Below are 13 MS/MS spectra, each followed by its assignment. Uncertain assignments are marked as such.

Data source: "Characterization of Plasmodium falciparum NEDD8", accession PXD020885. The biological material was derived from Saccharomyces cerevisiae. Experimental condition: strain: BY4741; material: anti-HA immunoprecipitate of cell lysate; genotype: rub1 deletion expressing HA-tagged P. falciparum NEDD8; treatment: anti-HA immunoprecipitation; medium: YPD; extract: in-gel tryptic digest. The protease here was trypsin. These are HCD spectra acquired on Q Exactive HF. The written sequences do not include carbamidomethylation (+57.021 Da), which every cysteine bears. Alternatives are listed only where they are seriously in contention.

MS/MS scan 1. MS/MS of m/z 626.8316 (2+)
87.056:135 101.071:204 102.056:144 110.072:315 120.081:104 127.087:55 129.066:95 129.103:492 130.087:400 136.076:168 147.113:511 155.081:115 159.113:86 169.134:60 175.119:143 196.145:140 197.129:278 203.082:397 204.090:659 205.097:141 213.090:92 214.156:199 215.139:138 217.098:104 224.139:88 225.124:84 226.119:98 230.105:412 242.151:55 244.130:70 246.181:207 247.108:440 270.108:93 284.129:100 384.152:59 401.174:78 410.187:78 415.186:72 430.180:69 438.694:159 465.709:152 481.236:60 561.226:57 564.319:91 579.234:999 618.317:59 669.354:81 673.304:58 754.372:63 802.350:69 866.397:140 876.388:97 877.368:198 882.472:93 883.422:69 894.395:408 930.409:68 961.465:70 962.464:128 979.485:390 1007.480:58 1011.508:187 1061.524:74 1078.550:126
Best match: QLTRADQHQR
How sure: toss-up
Neutral mass: 1251.649 Da
Fragment matches:
* 101.071 = a1
* 110.072 = imm H
* 175.119 = y1
* 214.156 = a2
* 224.139 = b2-H2O
* 225.124 = b2-NH3
* 242.151 = b2
* 618.317 = precursor-NH3++
* 754.372 = y6
* 1011.508 = y8
* 1061.524 = b9-NH3
* 1078.550 = b9

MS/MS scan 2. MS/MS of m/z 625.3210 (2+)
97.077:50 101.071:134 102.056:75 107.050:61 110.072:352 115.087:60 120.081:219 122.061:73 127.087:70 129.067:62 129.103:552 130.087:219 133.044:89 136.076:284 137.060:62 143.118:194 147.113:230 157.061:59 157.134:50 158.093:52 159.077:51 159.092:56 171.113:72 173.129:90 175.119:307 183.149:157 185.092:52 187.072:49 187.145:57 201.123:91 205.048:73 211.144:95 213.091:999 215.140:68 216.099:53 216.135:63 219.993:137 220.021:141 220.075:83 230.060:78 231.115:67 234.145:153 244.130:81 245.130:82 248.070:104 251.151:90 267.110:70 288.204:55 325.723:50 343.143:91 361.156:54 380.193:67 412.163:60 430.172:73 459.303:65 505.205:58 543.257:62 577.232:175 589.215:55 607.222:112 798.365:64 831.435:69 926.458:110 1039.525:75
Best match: CSIIHEYISK
How sure: very likely
Neutral mass: 1248.627 Da
Fragment matches:
* 102.056 = imm E
* 110.072 = imm H
* 129.103 = y1-H2O
* 130.087 = y1-NH3
* 133.044 = a1
* 136.076 = imm Y
* 147.113 = y1
* 216.135 = y2-H2O
* 220.075 = a2
* 230.060 = b2-H2O
* 234.145 = y2
* 248.070 = b2
* 343.143 = b3-H2O
* 361.156 = b3
* 380.193 = y6-NH3++
* 412.163 = HEY-H2O internal
* 430.172 = HEY internal
* 543.257 = b9-H2O++

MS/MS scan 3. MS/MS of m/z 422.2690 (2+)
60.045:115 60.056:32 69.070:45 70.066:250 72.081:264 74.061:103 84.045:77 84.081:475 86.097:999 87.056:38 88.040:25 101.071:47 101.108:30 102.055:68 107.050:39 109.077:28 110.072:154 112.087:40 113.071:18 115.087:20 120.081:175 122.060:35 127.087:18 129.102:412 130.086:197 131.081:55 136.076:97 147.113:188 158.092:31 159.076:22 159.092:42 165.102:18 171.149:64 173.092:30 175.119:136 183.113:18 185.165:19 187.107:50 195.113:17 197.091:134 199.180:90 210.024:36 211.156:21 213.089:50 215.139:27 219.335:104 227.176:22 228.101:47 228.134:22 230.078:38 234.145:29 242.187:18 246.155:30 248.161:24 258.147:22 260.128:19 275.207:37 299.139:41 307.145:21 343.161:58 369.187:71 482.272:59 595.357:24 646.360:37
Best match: LLVETIR
How sure: long shot
Neutral mass: 842.523 Da
Fragment matches:
* 72.081 = imm V
* 74.061 = imm T
* 84.045 = imm E-H2O
* 86.097 = imm L/I
* 102.055 = imm E
* 112.087 = imm R-NH3
* 158.092 = y1-NH3
* 175.119 = y1
* 199.180 = a2
* 227.176 = b2

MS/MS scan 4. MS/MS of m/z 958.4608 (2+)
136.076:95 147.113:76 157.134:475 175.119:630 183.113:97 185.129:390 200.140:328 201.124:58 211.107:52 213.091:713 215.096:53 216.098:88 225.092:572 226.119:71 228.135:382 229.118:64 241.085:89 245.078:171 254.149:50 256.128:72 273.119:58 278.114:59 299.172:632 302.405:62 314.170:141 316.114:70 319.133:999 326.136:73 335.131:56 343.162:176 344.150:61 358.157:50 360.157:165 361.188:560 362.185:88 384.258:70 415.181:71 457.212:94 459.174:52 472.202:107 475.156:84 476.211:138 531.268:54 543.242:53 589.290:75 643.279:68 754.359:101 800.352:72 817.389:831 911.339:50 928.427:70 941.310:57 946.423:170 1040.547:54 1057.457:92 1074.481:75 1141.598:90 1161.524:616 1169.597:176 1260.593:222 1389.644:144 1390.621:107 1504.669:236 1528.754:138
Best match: AINIDEVSQEPMLDADR
How sure: near certain
Neutral mass: 1914.907 Da
Fragment matches:
* 157.134 = a2
* 175.119 = y1
* 185.129 = b2
* 200.140 = IN-CO internal
* 201.124 = ID-CO internal
* 216.098 = SQ internal
* 228.135 = IN internal
* 229.118 = ID internal
* 245.078 = DE internal
* 273.119 = y2-NH3
* 299.172 = b3
* 343.162 = NID internal
* 360.157 = MLD internal
* 361.188 = y3
* 415.181 = LDAD internal
* 457.212 = PMLD internal
* 472.202 = NIDE internal
* 476.211 = y4
* 589.290 = y5
* 643.279 = PMLDAD internal
* 817.389 = y7
* 928.427 = y8-H2O
* 946.423 = y8
* 1057.457 = y9-NH3
* 1074.481 = y9
* 1161.524 = y10
* 1260.593 = y11
* 1389.644 = y12
* 1504.669 = y13

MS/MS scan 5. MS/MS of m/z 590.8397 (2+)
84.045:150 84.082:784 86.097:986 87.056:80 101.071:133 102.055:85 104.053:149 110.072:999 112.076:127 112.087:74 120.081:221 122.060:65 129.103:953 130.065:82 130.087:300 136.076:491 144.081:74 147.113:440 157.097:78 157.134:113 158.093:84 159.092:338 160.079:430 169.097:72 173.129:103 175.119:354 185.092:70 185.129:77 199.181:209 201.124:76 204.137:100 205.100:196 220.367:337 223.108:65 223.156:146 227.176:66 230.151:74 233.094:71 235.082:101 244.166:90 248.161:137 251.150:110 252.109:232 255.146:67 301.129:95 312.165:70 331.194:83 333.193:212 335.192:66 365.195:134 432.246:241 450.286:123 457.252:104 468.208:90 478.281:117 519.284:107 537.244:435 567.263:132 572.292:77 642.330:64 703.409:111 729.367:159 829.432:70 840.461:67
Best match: ILNHIASPSTK
How sure: near certain
Neutral mass: 1179.665 Da
Fragment matches:
* 84.082 = imm K-NH3
* 86.097 = imm L/I
* 87.056 = imm N
* 110.072 = imm H
* 129.103 = y1-H2O
* 130.087 = y1-NH3
* 147.113 = y1
* 199.181 = a2
* 227.176 = b2
* 230.151 = y2-H2O
* 248.161 = y2
* 335.192 = y3
* 365.195 = LNH internal
* 432.246 = y4
* 450.286 = a4
* 478.281 = b4
* 519.284 = y5
* 703.409 = y7
* 840.461 = y8

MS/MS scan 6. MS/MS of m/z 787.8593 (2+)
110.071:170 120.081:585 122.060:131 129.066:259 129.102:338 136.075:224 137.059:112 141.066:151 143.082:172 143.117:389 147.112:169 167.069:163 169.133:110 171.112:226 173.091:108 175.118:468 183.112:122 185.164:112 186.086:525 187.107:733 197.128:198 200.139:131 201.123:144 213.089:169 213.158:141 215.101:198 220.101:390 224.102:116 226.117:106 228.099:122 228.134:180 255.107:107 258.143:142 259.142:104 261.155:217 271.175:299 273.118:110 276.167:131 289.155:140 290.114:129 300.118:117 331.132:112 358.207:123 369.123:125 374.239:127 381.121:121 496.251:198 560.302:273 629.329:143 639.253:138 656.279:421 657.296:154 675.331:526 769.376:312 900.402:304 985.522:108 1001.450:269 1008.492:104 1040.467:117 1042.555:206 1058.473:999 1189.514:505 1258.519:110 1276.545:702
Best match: GAGLSMGTMICGYTR
How sure: near certain
Neutral mass: 1573.704 Da
Fragment matches:
* 129.066 = b2
* 136.075 = imm Y
* 175.118 = y1
* 186.086 = b3
* 258.143 = GLS internal
* 259.142 = y2-NH3
* 276.167 = y2
* 290.114 = MGT internal
* 381.121 = CGY internal
* 496.251 = y4
* 639.253 = y5-NH3
* 656.279 = y5
* 657.296 = b8-H2O
* 900.402 = y7
* 1001.450 = y8
* 1040.467 = y9-H2O
* 1058.473 = y9
* 1189.514 = y10
* 1258.519 = y11-H2O
* 1276.545 = y11

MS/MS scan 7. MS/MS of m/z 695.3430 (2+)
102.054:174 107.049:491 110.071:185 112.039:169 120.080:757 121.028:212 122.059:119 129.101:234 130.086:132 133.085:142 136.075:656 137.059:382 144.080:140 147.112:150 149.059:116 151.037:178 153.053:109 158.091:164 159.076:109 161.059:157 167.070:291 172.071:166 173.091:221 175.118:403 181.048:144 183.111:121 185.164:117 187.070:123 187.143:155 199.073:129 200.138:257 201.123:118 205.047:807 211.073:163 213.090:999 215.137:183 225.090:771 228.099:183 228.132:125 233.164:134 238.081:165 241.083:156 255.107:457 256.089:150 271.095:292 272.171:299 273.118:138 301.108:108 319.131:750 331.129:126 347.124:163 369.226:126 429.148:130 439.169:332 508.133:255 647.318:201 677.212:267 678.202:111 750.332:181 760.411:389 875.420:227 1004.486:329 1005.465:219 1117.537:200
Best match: NGTIEDIMNNLR
How sure: near certain
Neutral mass: 1388.671 Da
Fragment matches:
* 102.054 = imm E
* 158.091 = y1-NH3
* 172.071 = b2
* 175.118 = y1
* 255.107 = b3-H2O
* 256.089 = b3-NH3
* 273.118 = b3
* 760.411 = y6
* 1004.486 = y8

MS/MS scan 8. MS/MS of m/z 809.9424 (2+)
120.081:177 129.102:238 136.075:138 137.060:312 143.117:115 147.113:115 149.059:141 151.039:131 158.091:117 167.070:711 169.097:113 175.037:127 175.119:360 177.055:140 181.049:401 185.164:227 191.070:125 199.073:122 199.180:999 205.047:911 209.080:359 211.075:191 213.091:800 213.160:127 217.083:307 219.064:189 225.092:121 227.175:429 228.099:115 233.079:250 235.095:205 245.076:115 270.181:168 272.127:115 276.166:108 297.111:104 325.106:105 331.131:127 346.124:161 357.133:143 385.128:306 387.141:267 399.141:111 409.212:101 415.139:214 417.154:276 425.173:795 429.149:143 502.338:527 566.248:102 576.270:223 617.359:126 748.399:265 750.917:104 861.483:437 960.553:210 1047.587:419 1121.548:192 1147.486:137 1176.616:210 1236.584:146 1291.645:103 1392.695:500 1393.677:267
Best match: LITDESVLMDLLTR
How sure: near certain
Neutral mass: 1617.870 Da
Fragment matches:
* 158.091 = y1-NH3
* 175.119 = y1
* 199.180 = a2
* 227.175 = b2
* 276.166 = y2
* 346.124 = TDE internal
* 502.338 = y4
* 617.359 = y5
* 748.399 = y6
* 861.483 = y7
* 960.553 = y8
* 1047.587 = y9
* 1176.616 = y10
* 1291.645 = y11
* 1392.695 = y12

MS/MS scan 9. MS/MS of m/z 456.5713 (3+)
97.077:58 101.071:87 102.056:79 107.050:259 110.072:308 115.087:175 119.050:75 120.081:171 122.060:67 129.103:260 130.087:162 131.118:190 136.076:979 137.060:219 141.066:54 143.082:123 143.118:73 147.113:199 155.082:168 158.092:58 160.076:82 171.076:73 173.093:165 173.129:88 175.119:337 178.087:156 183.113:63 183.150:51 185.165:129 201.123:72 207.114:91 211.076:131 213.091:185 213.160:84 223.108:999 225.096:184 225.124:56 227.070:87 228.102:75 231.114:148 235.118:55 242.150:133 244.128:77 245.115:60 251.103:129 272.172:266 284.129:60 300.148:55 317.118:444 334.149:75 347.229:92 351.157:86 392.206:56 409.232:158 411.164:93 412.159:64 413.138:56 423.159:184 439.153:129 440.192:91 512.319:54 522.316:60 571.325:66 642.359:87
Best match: SYLQAYASHSLK
How sure: very likely
Neutral mass: 1366.692 Da
Fragment matches:
* 101.071 = imm Q
* 110.072 = imm H
* 129.103 = y1-H2O
* 130.087 = y1-NH3
* 136.076 = imm Y
* 147.113 = y1
* 223.108 = a2
* 251.103 = b2
* 347.229 = y3
* 571.325 = y5
* 642.359 = y6

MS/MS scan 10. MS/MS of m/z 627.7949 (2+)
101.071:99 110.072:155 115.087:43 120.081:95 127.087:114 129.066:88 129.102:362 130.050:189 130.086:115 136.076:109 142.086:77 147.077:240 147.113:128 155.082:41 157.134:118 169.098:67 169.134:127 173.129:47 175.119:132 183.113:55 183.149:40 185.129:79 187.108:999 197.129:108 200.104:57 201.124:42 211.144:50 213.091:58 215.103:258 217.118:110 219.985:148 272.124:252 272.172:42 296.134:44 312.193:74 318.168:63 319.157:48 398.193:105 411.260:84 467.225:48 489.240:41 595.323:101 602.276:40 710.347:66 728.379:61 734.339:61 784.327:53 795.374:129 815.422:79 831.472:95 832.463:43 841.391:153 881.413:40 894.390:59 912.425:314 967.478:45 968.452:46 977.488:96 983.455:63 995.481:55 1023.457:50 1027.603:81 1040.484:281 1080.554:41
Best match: DVGAAMDRYEK
How sure: near certain
Neutral mass: 1253.575 Da
Fragment matches:
* 101.071 = GA-CO internal
* 129.066 = GA internal
* 129.102 = y1-H2O
* 130.086 = y1-NH3
* 136.076 = imm Y
* 147.113 = y1
* 187.108 = a2
* 200.104 = GAA internal
* 215.103 = b2
* 272.124 = b3
* 595.323 = y4
* 710.347 = y5
* 841.391 = y6
* 912.425 = y7
* 983.455 = y8
* 1023.457 = y9-NH3
* 1040.484 = y9

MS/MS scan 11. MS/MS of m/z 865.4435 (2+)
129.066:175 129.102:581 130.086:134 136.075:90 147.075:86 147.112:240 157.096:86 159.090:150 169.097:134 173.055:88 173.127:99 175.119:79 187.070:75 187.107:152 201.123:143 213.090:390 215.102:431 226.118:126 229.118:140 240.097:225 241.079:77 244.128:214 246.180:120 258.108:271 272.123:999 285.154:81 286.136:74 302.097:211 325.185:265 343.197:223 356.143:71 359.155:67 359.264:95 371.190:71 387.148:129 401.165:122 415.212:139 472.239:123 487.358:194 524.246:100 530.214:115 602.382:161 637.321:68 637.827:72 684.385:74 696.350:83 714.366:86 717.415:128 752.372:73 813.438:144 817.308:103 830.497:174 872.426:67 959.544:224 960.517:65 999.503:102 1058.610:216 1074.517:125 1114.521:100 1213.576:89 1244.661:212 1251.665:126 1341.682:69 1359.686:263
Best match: VDGVDGEVELDDKLVK
How sure: near certain
Neutral mass: 1728.872 Da
Fragment matches:
* 129.102 = y1-H2O
* 130.086 = y1-NH3
* 147.112 = y1
* 157.096 = GV internal
* 173.055 = DG internal
* 187.070 = GE internal
* 187.107 = a2
* 201.123 = EV-CO internal
* 215.102 = b2
* 229.118 = EV internal
* 244.128 = a3
* 246.180 = y2
* 272.123 = b3
* 302.097 = DGE internal
* 343.197 = a4
* 359.155 = DDK internal
* 359.264 = y3
* 371.190 = b4
* 387.148 = DGVD internal
* 401.165 = VDGE internal
* 472.239 = LDDK internal
* 487.358 = y4
* 602.382 = y5
* 717.415 = y6
* 830.497 = y7
* 959.544 = y8
* 1058.610 = y9
* 1244.661 = y11
* 1341.682 = y12-H2O
* 1359.686 = y12

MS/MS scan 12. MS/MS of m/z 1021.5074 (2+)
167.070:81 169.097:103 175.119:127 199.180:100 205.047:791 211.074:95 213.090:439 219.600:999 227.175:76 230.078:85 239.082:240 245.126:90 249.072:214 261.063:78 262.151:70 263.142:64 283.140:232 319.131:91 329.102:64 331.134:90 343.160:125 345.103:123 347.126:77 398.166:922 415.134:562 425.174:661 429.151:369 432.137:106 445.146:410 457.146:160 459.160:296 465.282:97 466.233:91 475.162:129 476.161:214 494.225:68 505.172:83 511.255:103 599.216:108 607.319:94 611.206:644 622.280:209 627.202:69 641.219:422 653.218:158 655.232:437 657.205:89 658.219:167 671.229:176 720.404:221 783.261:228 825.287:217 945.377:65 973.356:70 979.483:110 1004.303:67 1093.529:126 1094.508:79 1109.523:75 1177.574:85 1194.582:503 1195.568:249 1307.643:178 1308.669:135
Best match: (pyro)-QLPANDLITNSGDLTIMSR
How sure: very likely
Neutral mass: 2041.000 Da
Fragment matches:
* 175.119 = y1
* 245.126 = y2-NH3
* 262.151 = y2
* 607.319 = y5
* 622.280 = b6
* 720.404 = y6
* 979.483 = y9
* 1093.529 = y10
* 1194.582 = y11
* 1307.643 = y12

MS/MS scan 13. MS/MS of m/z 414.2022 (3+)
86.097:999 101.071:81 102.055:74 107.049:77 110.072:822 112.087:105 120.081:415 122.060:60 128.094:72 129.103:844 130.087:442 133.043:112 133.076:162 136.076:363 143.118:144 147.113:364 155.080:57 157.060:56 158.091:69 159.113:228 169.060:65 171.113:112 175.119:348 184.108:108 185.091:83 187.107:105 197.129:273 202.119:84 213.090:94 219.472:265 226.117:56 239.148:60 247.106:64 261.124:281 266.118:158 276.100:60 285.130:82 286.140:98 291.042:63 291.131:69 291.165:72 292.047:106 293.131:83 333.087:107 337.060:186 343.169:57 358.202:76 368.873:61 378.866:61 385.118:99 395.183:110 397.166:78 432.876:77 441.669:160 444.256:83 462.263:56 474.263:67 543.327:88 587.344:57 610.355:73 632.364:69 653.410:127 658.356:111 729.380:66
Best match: HFQHCGDIVK
How sure: very likely
Neutral mass: 1239.585 Da
Fragment matches:
* 86.097 = imm L/I
* 101.071 = imm Q
* 110.072 = imm H
* 120.081 = imm F
* 129.103 = y1-H2O
* 130.087 = y1-NH3
* 133.043 = imm C(cam)
* 147.113 = y1
* 285.130 = b2
* 286.140 = GDI internal
* 333.087 = CGD internal
* 395.183 = b3-H2O
* 441.669 = b7++